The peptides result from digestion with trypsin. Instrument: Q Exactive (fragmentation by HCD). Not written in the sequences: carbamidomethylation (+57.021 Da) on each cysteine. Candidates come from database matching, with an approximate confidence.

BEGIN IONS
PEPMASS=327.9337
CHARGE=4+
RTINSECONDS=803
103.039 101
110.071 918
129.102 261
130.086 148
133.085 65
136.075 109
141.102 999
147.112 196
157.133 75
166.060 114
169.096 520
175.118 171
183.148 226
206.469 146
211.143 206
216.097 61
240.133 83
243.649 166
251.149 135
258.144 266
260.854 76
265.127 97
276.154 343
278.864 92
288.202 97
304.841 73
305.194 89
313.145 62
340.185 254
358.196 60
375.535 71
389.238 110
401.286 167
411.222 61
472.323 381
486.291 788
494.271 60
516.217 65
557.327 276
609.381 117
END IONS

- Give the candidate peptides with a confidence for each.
  AIHTNYHALLR
Conf.: 0.99

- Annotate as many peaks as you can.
  110.071 [immonium H], 136.075 [immonium Y], 157.133 [a2], 175.118 [y1], 288.202 [y2], 305.194 [y5^2], 375.535 [y9^3], 401.286 [y3], 472.323 [y4], 494.271 [y8^2], 516.217 [int. HTNY], 609.381 [y5]

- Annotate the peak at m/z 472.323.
  Ion y4 is the peak at m/z 472.323: the last 4 residues (ALLR), charge 1+.

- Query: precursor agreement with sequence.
  Since the calculated m/z is 327.9347, the error works out to -3.2 ppm.

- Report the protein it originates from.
  4'-phosphopantetheine phosphatase (Pank4, Q80YV4), residues 776 to 786.

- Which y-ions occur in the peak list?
  y1, y2, y3, y4, y5, y8 and y9.